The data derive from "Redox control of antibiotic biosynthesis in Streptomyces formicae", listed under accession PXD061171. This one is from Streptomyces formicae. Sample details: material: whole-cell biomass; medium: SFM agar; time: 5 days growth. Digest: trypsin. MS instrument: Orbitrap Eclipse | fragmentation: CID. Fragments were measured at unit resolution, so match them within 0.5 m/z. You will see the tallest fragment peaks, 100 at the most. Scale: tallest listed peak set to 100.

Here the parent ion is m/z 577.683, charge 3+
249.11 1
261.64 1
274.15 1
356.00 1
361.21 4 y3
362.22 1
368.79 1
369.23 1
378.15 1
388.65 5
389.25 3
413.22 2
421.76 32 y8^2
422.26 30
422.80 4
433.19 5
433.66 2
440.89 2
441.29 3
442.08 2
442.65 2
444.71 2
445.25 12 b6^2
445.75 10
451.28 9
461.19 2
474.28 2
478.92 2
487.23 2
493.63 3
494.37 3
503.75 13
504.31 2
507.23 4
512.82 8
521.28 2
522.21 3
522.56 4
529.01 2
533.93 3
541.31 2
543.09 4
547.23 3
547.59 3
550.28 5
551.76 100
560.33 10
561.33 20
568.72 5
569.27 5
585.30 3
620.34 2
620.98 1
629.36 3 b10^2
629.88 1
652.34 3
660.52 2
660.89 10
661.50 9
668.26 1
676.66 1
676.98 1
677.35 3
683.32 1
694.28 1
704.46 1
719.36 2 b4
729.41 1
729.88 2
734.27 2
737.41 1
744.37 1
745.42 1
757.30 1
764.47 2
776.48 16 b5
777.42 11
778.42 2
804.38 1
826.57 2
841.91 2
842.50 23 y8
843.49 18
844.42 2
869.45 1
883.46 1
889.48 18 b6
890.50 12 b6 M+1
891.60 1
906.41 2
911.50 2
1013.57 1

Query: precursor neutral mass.
(m/z − 1.00728) × 3 = 1730.027 Da.

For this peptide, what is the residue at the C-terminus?
That is arginine (R).

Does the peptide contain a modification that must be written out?
Yes: a TMTpro tag on the N-terminus.

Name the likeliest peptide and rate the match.
1. [+304.2071]-LDSVGLPGLTLSVR	very strong, 99%

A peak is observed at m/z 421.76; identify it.
m/z 421.76 is due to y8^2, that is, the last 8 residues (PGLTLSVR), charge 2+.

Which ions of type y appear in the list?
y3 and y8.

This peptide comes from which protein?
N-formylglutamate deformylase (KY5_5280, A0A291QFG4), residues 29 to 42.